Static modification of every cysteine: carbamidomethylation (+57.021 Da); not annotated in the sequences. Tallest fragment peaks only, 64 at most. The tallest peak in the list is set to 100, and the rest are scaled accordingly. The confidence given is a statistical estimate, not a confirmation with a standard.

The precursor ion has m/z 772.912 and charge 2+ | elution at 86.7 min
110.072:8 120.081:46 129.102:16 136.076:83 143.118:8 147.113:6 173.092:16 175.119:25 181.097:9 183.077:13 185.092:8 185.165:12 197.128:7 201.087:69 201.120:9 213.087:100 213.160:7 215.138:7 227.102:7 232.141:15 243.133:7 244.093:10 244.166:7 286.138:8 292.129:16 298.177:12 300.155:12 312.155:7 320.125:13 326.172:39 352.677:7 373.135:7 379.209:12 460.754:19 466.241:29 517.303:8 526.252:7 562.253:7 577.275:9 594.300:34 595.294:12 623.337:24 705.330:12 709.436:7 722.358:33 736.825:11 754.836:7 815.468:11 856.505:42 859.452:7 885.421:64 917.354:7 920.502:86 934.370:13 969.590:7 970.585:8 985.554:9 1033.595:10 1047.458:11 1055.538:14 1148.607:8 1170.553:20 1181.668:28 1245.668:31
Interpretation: EAVPDIPFQM[Oxidation]LLR
ID confidence: 99%
Modified residues: oxidation on M10; Cleavages seen: 6 of 12
Peaks accounted for: 120.081 immonium F; 173.092 a2; 175.119 y1; 183.077 b2-H2O; 201.087 b2; 300.155 b3; 312.155 internal VPD; 326.172 internal PDI; 460.754 y7^2+; 517.303 y8^2+; 623.337 y10^2+; 856.505 y7-CH4SO; 920.502 y7; 969.590 y8-CH4SO; 970.585 y8-CH4SO iso1; 1033.595 y8; 1148.607 y9; 1181.668 y10-CH4SO; 1245.668 y10

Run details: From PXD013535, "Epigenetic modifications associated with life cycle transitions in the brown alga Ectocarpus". The origin of the sample is Ectocarpus siliculosus. The sample: strain: Ec32; material: histones from isolated nuclei; extract: acid-extracted histones, SDS-PAGE gel band, protease digest. Peptides were generated by digestion with trypsin. The spectra come from Q Exactive HF-X, and fragmentation was by HCD.